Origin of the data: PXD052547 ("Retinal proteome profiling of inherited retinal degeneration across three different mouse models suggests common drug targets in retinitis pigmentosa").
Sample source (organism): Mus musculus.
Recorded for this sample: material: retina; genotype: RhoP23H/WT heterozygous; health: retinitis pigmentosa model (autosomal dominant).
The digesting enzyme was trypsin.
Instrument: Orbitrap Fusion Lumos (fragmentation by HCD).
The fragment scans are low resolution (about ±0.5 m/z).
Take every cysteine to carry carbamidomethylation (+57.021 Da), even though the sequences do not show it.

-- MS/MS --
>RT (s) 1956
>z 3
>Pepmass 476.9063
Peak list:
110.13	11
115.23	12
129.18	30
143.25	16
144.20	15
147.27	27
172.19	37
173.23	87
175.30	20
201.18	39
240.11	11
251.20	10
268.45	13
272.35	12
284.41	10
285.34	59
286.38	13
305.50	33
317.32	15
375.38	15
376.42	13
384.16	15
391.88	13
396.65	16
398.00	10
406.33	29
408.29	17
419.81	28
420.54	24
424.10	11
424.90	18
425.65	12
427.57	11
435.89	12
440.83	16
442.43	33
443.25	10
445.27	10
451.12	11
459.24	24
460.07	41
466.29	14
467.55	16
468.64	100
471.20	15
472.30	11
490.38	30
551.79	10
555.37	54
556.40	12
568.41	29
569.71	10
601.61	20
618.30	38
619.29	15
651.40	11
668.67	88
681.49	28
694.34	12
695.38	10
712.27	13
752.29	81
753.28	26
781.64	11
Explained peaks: {"129.18": "a1", "175.30": "y1", "317.32": "b2", "375.38": "y3", "406.33": "b8++", "460.07": "y9++", "471.20": "precursor-H2O+++", "490.38": "y4", "568.41": "b5", "618.30": "y5", "619.29": "y5 iso1"}
Match: RCPPGGSVQDSLR (prob. 99%)
PTMs: only the fixed ones; Monoisotopic mass: 1427.6939 Da; From protein: Retinal guanylyl cyclase 1 (Gucy2e, P52785); Location: 317-329; Neutral mass: 1427.697 Da; Residues the ladder does not order: R1-C2, G6-V8, S11-L12